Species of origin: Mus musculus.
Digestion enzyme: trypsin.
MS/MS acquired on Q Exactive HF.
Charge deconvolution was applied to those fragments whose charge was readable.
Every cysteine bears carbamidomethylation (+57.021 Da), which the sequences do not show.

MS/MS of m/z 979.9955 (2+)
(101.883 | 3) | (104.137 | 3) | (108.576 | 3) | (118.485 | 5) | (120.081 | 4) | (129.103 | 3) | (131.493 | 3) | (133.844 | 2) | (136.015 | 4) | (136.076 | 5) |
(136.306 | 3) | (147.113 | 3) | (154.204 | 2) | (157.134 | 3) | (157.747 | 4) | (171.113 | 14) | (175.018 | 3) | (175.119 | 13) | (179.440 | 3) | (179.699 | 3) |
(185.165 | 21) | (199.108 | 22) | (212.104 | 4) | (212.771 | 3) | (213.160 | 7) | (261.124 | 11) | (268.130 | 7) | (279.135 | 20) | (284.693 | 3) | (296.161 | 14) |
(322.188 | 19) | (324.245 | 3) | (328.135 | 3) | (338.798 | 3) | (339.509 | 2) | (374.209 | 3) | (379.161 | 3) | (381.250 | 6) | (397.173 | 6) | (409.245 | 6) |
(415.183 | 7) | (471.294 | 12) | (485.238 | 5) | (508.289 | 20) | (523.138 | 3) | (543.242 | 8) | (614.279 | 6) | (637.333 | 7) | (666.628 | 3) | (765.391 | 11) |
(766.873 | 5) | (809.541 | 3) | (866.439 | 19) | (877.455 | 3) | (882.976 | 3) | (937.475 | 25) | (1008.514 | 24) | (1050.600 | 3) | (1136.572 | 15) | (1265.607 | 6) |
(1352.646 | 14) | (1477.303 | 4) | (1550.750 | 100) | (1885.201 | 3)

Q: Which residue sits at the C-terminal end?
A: Arginine (R)

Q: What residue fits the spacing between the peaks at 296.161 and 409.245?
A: The interval measures 113.084 and matches leucine or isoleucine (L/I), residue mass 113.084.

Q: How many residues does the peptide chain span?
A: It contains 18 residues.

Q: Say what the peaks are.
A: 175.119 (y(1) +R), 322.188 (y(2) +F), 508.289 (y(4) +SV), 637.333 (y(5) +E), 765.391 (y(6) +Q), 866.439 (y(7) +T), 937.475 (y(8) +A), 1008.514 (y(9) +A), 1136.572 (y(10) +Q), 1265.607 (y(11) +E), 1352.646 (y(12) +S), 1550.750 (y(14) +PT), 296.161 (b(3) +(pyro)-QLA), 409.245 (b(4) +L), 766.873 (y(14)-H2O++), 279.135 (b(3)-NH3), 381.250 (a(4)), 171.113 (int(PT-CO)), 199.108 (int(PT)), 415.183 (int(PTSE)), 543.242 (int(PTSEQ)), 614.279 (int(PTSEQA)), 120.081 (imm F)

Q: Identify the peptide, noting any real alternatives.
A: (pyro)-QLALPTSEQAATQESVFR
Confidence: secure

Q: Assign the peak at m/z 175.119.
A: The m/z 175.119 peak is y(1), meaning the last residue (R), charge 1+.

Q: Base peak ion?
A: m/z 1550.750 is due to y(14), that is, the last 14 residues (PTSEQAATQESVFR), charge 1+.

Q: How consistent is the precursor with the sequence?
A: Compared with the calculated m/z (979.9945), the error amounts to +1.0 ppm.